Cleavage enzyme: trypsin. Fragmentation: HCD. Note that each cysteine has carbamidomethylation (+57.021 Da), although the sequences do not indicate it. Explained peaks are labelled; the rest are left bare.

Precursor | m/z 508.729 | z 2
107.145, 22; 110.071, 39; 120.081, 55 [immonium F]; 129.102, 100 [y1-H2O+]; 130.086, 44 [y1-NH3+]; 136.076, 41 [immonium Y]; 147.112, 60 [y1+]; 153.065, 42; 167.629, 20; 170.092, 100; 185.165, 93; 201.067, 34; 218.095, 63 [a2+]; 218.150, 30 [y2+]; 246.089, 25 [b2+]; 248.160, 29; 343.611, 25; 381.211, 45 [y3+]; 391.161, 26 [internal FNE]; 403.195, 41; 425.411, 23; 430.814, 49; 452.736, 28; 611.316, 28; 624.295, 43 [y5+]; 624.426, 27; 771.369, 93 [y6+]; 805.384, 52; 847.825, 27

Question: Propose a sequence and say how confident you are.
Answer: NMFNEYAK
How sure: secure

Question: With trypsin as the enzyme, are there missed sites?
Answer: Missed sites: 0.

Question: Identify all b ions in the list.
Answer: b2.

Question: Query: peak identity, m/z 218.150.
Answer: The peak at m/z 218.150 comes from y2+, that is, the last 2 residues (AK), charge 1+.